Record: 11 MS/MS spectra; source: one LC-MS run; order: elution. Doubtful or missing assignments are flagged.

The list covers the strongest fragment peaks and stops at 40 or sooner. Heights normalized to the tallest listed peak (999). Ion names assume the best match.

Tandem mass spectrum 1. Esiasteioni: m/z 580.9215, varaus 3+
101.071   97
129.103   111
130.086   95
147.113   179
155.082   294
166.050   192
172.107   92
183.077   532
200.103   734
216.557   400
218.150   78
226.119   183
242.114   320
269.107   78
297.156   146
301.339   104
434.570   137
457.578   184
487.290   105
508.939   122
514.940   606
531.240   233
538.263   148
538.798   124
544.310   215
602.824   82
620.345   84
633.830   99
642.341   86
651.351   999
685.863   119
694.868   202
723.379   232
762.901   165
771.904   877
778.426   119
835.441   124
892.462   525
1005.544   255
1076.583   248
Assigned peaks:
* 147.113 = y1
* 269.107 = b2
* 129.103 = y1-H2O
* 130.086 = y1-NH3
* 101.071 = imm(Q)
Leading candidate: MHASYQETQQMQMK - 0.60; alternatively other - 0.40
Looks chimeric with: AQPGSPQALGGPHGPATAK [z=3] - b2 200.103, y2 218.150, b3 297.156, y5 487.290, b6 538.263, y6 544.310, y8 778.426, y9 835.441, y10 892.462, y11 1005.544, y12 1076.583

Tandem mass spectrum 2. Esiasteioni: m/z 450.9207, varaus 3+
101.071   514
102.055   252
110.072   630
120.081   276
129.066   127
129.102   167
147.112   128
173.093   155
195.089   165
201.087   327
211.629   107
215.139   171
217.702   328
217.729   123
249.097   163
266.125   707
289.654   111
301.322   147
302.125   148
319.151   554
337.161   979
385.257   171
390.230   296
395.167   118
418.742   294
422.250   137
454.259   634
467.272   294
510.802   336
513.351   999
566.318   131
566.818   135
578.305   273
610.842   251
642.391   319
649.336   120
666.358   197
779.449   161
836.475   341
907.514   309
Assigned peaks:
* 147.112 = y1
* 422.250 = y3
* 211.629 = y3++
* 666.358 = y5
* 129.102 = y1-H2O
* 649.336 = y5-NH3
* 566.318 = y9-NH3++
* 101.071 = imm(Q)
* 566.818 = y9-NH3++ isotope
Leading candidate: TTLLQQLMKM(ox)K - 0.70; alternatively TTLLQQLM(ox)KMK - 0.05; alternatively TTLQLQLMKM(ox)K - 0.05; alternatively other - 0.20
Looks chimeric with: HQALQAEIAGHEPRIK [z=4] - b2 266.125, b3 337.161, y4 513.351, b5 578.305, y5 642.391, y6 779.449, y7 836.475, y8 907.514

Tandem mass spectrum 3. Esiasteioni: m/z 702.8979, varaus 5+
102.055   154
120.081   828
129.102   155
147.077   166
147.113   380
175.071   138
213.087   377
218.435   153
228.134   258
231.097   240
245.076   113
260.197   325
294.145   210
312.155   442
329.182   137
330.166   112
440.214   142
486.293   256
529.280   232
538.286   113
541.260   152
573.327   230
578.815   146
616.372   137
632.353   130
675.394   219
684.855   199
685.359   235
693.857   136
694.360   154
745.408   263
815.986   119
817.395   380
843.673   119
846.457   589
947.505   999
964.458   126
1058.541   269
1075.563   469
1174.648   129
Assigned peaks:
* 147.113 = y1
* 260.197 = y2
* 486.293 = y4
* 573.327 = y5
* 817.395 = y7
* 964.458 = y8
* 175.071 = b2
* 815.986 = b21+++
* 129.102 = y1-H2O
* 147.077 = a2
* 102.055 = imm(E)
* 120.081 = imm(F)
Leading candidate: SSTSFDDDAGRRHSWHDEDDETFDESPELK - 0.90
Looks chimeric with: ETVQTTEDQILK [z=2] - b2 231.097, b3 330.166, y6 745.408, y7 846.457, y8 947.505, y9 1075.563

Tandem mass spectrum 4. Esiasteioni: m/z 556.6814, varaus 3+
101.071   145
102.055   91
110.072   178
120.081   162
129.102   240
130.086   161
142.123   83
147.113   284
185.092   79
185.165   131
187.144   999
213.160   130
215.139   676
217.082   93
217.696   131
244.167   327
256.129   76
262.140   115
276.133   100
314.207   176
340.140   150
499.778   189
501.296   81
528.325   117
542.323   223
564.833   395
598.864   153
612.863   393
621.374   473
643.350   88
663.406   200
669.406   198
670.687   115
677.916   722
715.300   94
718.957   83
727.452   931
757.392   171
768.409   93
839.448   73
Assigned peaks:
* 147.113 = y1
* 564.833 = y11++
* 621.374 = y12++
* 677.916 = y13++
* 727.452 = y14++
* 215.139 = b2
* 314.207 = b3
* 129.102 = y1-H2O
* 130.086 = y1-NH3
* 612.863 = y12-NH3++
* 669.406 = y13-NH3++
* 187.144 = a2
* 185.165 = LV-CO internal
* 213.160 = LV internal
* 101.071 = imm(Q)
Leading candidate: TLVLIGAQGVGRRSLK - 0.90

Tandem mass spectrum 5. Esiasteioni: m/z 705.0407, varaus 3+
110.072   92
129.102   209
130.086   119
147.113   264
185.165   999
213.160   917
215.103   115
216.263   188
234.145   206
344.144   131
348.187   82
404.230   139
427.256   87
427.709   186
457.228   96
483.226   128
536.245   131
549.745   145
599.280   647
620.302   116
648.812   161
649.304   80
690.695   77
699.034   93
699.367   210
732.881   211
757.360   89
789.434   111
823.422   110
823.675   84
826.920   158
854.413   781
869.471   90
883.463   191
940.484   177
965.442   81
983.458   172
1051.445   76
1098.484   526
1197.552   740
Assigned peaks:
* 147.113 = y1
* 234.145 = y2
* 348.187 = y3
* 789.434 = y14++
* 536.245 = b4
* 732.881 = b12++
* 826.920 = b14++
* 883.463 = b15++
* 940.484 = b16++
* 129.102 = y1-H2O
* 130.086 = y1-NH3
* 699.034 = prec-H2O+++
* 699.367 = prec-NH3+++
Leading candidate: TYRDFRLQGVLDSTLNSK - 0.90

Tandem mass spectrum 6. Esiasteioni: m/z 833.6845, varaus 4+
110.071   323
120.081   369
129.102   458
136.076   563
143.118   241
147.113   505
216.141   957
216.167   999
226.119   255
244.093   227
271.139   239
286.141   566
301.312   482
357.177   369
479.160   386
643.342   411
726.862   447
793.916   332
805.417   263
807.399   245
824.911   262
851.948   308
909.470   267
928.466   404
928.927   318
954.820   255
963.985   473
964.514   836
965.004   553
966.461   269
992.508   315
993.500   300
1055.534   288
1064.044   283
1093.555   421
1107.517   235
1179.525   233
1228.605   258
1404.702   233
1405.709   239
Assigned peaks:
* 147.113 = y1
* 807.399 = y7
* 1228.605 = y11
* 851.948 = y15++
* 964.514 = y17++
* 643.342 = y17+++
* 954.820 = y26+++
* 992.508 = y27+++
* 286.141 = b3
* 357.177 = b4
* 1404.702 = b14
* 129.102 = y1-H2O
* 271.139 = VGN internal
* 110.071 = imm(H)
* 136.076 = imm(Y)
* 1405.709 = b14 isotope
Leading candidate: DGLALGVGRDLSSYPQYLVVGNHLSGEHHLK - 0.90

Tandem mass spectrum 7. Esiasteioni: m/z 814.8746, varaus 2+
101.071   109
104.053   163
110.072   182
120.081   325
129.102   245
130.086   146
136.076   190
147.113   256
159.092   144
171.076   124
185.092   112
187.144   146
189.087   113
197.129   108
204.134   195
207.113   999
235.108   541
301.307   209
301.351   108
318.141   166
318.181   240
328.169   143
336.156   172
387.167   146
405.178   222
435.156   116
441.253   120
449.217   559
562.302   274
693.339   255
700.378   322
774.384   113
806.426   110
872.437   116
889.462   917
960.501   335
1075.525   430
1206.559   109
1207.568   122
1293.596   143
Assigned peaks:
* 147.113 = y1
* 204.134 = y2
* 449.217 = y4
* 562.302 = y5
* 693.339 = y6
* 889.462 = y8
* 960.501 = y9
* 1075.525 = y10
* 1206.559 = y11
* 1293.596 = y12
* 235.108 = b2
* 336.156 = b3
* 129.102 = y1-H2O
* 130.086 = y1-NH3
* 872.437 = y8-NH3
* 318.141 = b3-H2O
* 405.178 = b4-H2O
* 207.113 = a2
* 171.076 = TS-H2O internal
* 189.087 = TS internal
* 197.129 = PV internal
* 328.169 = PVM internal
* 435.156 = TSMD internal
* 441.253 = PVMI internal
* 104.053 = imm(M)
* 120.081 = imm(F)
* 1207.568 = y11 isotope
Leading candidate: SFTSMDAPVMIMNGK - 0.99

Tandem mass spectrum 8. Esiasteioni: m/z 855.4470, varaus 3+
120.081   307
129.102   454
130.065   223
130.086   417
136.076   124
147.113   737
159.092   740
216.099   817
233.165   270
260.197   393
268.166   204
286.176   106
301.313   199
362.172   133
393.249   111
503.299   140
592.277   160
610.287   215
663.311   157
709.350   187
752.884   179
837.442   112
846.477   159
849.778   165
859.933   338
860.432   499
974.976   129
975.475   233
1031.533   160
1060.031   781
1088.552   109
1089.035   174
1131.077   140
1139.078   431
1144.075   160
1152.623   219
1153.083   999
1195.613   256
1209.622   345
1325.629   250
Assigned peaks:
* 147.113 = y1
* 260.197 = y2
* 503.299 = y4
* 846.477 = y7
* 1088.552 = y18++
* 752.884 = b13++
* 859.933 = b15++
* 974.976 = b17++
* 1031.533 = b18++
* 1060.031 = b19++
* 1153.083 = b20++
* 1209.622 = b21++
* 129.102 = y1-H2O
* 130.086 = y1-NH3
* 1144.075 = b20-H2O++
* 233.165 = a2
* 849.778 = prec-NH3+++
* 120.081 = imm(F)
* 159.092 = imm(W)
* 860.432 = b15++ isotope
* 975.475 = b17++ isotope
Leading candidate: LFGAAEVQRFNRDVDETIGWIK - 0.90

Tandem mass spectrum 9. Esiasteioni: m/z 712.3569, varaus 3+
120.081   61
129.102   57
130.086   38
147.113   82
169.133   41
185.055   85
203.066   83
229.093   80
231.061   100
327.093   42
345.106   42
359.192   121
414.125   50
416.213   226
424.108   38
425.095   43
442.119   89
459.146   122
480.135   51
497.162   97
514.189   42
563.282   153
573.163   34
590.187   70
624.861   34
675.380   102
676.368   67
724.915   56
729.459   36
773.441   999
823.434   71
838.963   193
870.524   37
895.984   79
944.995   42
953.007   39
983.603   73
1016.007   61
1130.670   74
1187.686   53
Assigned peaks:
* 147.113 = y1
* 359.192 = y3
* 416.213 = y4
* 563.282 = y5
* 676.368 = y6
* 823.434 = y7
* 624.861 = y11++
* 675.380 = y12++
* 724.915 = y13++
* 773.441 = y14++
* 838.963 = y15++
* 895.984 = y16++
* 953.007 = y17++
* 231.061 = b2
* 345.106 = b3
* 459.146 = b4
* 590.187 = b5
* 129.102 = y1-H2O
* 130.086 = y1-NH3
* 327.093 = b3-H2O
* 442.119 = b4-NH3
* 573.163 = b5-NH3
* 203.066 = a2
* 229.093 = NN internal
* 120.081 = imm(F)
Leading candidate: DDNNMPVTARVVFIFGPDK - 0.99

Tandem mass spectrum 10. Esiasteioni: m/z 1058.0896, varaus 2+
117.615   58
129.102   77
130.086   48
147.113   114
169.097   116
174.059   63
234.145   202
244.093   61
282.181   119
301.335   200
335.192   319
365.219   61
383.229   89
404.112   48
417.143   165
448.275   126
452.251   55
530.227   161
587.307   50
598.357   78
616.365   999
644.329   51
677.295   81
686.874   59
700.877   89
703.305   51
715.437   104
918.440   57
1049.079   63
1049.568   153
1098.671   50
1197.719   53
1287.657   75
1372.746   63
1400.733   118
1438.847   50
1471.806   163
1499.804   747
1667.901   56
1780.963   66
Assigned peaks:
* 147.113 = y1
* 234.145 = y2
* 335.192 = y3
* 448.275 = y4
* 616.365 = y6
* 715.437 = y7
* 1098.671 = y10
* 1197.719 = y11
* 174.059 = b1
* 417.143 = b3
* 530.227 = b4
* 677.295 = b5
* 918.440 = b7
* 587.307 = b9++
* 1287.657 = b10
* 644.329 = b10++
* 1400.733 = b11
* 700.877 = b11++
* 1499.804 = b12
* 1667.901 = b14
* 1780.963 = b15
* 129.102 = y1-H2O
* 130.086 = y1-NH3
* 598.357 = y6-H2O
* 1372.746 = a11
* 1471.806 = a12
* 1049.079 = prec-H2O++
* 1049.568 = prec-NH3++
* 169.097 = PA internal
* 244.093 = EN internal
* 282.181 = PAL internal
* 383.229 = PALT internal
Leading candidate: (ac)-MENLFQLVRNIVPALTSK - 0.99

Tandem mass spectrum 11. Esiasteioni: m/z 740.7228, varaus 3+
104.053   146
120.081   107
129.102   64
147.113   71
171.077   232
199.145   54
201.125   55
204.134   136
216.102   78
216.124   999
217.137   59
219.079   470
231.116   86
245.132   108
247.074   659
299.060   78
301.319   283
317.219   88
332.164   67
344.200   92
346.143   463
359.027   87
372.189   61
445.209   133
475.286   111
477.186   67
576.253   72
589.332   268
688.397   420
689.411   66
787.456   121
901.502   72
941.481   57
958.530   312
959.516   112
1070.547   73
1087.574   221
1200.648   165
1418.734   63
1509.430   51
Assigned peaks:
* 147.113 = y1
* 204.134 = y2
* 317.219 = y3
* 475.286 = y5
* 589.332 = y6
* 688.397 = y7
* 787.456 = y8
* 901.502 = y9
* 958.530 = y10
* 1087.574 = y11
* 1200.648 = y12
* 1418.734 = y14
* 247.074 = b2
* 346.143 = b3
* 445.209 = b4
* 576.253 = b5
* 129.102 = y1-H2O
* 201.125 = y4-NH3++
* 1070.547 = y11-NH3
* 219.079 = a2
* 199.145 = VV internal
* 217.137 = ML-CO internal
* 231.116 = MV internal
* 245.132 = ML internal
* 332.164 = LSM internal
* 344.200 = VML internal
* 372.189 = VNGT internal
* 104.053 = imm(M)
Leading candidate: DMVVMLLSMLEGNVVNGTIGK - 0.99

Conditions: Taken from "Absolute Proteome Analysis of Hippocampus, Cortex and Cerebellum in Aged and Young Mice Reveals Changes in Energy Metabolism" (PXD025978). Source organism: Mus musculus. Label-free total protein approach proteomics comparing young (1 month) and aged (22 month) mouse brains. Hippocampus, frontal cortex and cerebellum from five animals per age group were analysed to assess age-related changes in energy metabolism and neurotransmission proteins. Recorded for this sample: strain: C57BL/10J; extract: SDS lysate, MED FASP LysC and trypsin digest. Peptides were generated by digestion with trypsin. Acquisition: HCD on Q Exactive HF.